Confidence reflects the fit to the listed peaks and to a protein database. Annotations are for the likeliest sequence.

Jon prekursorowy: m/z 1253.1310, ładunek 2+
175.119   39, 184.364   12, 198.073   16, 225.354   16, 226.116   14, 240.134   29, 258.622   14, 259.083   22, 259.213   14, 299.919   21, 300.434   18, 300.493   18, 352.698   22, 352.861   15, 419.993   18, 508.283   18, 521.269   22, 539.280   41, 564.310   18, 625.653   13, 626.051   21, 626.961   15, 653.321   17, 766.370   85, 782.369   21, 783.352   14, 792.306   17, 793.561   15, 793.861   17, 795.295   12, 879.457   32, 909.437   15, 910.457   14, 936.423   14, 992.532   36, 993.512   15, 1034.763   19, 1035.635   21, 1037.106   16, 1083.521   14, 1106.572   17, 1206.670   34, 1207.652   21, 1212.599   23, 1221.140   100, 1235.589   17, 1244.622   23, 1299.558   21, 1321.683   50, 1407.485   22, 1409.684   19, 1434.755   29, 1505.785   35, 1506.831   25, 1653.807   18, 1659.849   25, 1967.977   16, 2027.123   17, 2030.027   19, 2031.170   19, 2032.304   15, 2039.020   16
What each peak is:
- 175.119: y1 +R
- 564.310: y4 +ELF
- 766.370: y6 +SD
- 879.457: y7 +I
- 992.532: y8 +L
- 1206.670: y10 +TL
- 1321.683: y11 +D
- 539.280: b5
- 653.321: b6 +N
- 782.369: b7 +E
- 521.269: b5-H2O
- 1235.589: b12-CH4SO
- 1083.521: b20-H2O 2+
- 1244.622: parent-NH3 2+
Best candidate: [-17.0265]-QVEKANEAM[+15.9949]AIDTLLISDELFR
Confidence in the match: 90%
PTMs: cyclisation to pyroglutamate on the N-terminus and oxidation on M9 | Backbone bonds with an ion: 10 of 21 | Protein: Protein pelota homolog (PELO, Q9BRX2) | Protein positions: 298-319 | Protein's organism: Homo sapiens | Measured neutral mass: 2504.247 Da | Residues whose order the peaks leave open: Q1-A5, A8-I11, T13-L14, S17-D18, E19-F21

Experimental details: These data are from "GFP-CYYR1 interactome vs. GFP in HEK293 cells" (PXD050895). Sampled organism(s): Homo sapiens. Experimental condition: strain: HEK293; material: cell lysate; extract: GFP-Trap affinity pull-down. For digestion, trypsin was used. The measurements used Q Exactive HF-X as the mass spectrometer and HCD for fragmentation.